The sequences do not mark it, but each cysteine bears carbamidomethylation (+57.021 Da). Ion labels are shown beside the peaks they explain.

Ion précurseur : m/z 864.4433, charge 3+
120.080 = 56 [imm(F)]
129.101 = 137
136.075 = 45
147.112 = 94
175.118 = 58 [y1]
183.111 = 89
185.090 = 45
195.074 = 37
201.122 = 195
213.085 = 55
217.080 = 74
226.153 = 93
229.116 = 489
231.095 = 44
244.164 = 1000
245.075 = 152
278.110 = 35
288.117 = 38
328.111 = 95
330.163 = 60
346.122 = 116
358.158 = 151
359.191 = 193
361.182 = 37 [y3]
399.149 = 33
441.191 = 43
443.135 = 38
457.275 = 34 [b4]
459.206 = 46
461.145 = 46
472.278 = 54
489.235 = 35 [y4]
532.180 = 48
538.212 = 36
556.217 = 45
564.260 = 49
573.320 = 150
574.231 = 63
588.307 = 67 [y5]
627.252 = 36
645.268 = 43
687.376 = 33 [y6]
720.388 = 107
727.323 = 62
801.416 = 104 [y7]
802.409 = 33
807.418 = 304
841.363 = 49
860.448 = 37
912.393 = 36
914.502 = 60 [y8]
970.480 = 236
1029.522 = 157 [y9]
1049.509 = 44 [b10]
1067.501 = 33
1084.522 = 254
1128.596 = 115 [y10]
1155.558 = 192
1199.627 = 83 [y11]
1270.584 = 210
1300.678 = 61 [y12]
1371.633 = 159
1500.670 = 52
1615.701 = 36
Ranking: {"KSQIFSTAADNQTAVDINVVQGER": "90%"}
Modifications: none
Formula: C109H179N33O40
Calculated monoisotopic mass: 2590.2987 Da
Cleavages seen: 13 of 23
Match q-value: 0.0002
Observed mass: 2590.308 Da

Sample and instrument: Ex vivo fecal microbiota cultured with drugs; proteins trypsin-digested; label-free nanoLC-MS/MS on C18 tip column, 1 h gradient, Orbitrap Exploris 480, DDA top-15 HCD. Recorded for this sample: organism: human gut metagenome; material: feces (ex vivo cultured gut microbiota). Digestion of the proteins employed trypsin. Instrument used: Orbitrap Exploris 480. Fragmentation used: HCD.